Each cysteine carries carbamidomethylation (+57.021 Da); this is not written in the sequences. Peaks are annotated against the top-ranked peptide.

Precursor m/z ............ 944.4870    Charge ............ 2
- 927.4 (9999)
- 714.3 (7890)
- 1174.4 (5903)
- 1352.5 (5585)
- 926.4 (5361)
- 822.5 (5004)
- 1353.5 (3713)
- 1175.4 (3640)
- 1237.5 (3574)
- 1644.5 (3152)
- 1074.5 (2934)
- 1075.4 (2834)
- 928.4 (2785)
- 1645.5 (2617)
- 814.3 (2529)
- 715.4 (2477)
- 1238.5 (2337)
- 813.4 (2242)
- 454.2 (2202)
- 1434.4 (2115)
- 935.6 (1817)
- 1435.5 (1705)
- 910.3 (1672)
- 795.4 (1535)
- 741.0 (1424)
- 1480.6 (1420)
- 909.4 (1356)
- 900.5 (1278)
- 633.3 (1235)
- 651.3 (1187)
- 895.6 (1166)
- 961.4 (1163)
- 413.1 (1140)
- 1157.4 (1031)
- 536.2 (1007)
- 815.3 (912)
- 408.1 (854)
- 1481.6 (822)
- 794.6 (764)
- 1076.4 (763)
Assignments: y4 at 454.2, y6 at 714.3, y7 at 813.4, y8 at 927.4, y9 at 1074.5, y10 at 1237.5, y11 at 1352.5, y12 at 1480.6, y12++ at 741.0, y13++ at 822.5, b3 at 408.1, b4 at 536.2, b5 at 651.3, b6 at 814.3, b7 at 961.4, b9 at 1174.4, b11 at 1434.4, b13 at 1644.5, y8-H2O at 909.4, y8-NH3 at 910.3, b5-H2O at 633.3, b9-NH3 at 1157.4, prec-H2O++ at 935.6, y6 M+1 at 715.4, b6 M+1 at 815.3, y8 M+1 at 928.4, b9 M+1 at 1175.4, y10 M+1 at 1238.5, y11 M+1 at 1353.5, b11 M+1 at 1435.5, y12 M+1 at 1481.6, b13 M+1 at 1645.5
Peptide call: PFYKDYFNVPYPLPK
ID confidence: confident, 99%
Calculated mass: 1886.9607 Da | Explained intensity: 86% | Backbone bonds with an ion: 10 of 14 | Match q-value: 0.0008 | Neutral mass: 1886.959 Da | Stretches of unproven order: P1-F2, P10-Y11, P12-L13, P14-K15

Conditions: Sample source (organism): Homo sapiens. Sample conditions: strain: 293T; material: cell lysate; extract: streptavidin affinity purification. Digest: trypsin. What were the spectra measured on? LTQ Orbitrap Velos. MS2 resolution: low (0.5 m/z tolerance).